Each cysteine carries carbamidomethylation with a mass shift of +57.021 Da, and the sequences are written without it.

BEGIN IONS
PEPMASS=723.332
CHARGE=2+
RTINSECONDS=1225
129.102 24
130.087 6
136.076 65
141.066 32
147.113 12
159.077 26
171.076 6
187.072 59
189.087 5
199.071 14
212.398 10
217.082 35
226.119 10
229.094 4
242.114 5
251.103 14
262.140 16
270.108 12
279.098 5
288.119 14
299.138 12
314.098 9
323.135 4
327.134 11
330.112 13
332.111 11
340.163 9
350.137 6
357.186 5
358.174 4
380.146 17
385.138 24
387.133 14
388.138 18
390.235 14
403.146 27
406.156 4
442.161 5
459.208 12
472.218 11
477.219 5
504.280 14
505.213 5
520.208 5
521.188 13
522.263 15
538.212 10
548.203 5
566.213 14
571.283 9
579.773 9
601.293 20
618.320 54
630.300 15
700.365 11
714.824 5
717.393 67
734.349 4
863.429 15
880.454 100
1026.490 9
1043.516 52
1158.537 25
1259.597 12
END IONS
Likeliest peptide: ADTDYYVNNKDK - 99%
PTMs: none; Theoretical neutral mass: 1444.6470 Da; Matched intensity: 83%; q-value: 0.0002; Protein match: Phage-related cell wall hydrolase (Endolysin) (CD630_18980, Q187L1); Taxon: Clostridioides difficile; Neutral mass: 1444.649 Da; Residues whose order the peaks leave open: A1-D2
Peak assignments:
- y1, 147.113
- y2, 262.140
- y3, 390.235
- y4, 504.280
- y5, 618.320
- y6, 717.393
- y7, 880.454
- y8, 1043.516
- y8++, 522.263
- y9, 1158.537
- y9++, 579.773
- y10, 1259.597
- y10++, 630.300
- b2, 187.072
- b3, 288.119
- b4, 403.146
- b5, 566.213
- y1-H2O, 129.102
- y1-NH3, 130.087
- y5-NH3, 601.293
- y6-NH3, 700.365
- y7-NH3, 863.429
- y8-NH3, 1026.490
- b3-H2O, 270.108
- b4-H2O, 385.138
- b5-H2O, 548.203
- a2, 159.077
- a5, 538.212
- precursor-NH3++, 714.824
- internal-DT-CO, 189.087
- internal-DT-H2O, 199.071
- internal-DT, 217.082
- internal-NN, 229.094
- internal-DY-CO, 251.103
- internal-DY, 279.098
- internal-YY-CO, 299.138
- internal-DTD-H2O, 314.098
- internal-YY, 327.134
- internal-DTD, 332.111
- internal-NNK, 357.186
- internal-NKD, 358.174
- internal-TDY, 380.146
- internal-DYY, 442.161
- internal-NNKD, 472.218
- imm(Y), 136.076

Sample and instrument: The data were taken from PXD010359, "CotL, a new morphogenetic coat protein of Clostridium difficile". The biological source of the sample is Clostridioides difficile 630. Sample details: strain: 630; material: spores; extract: total spore proteins, urea 8 M. The peptides come from proteins digested with trypsin. Measured on Q Exactive HF (HCD).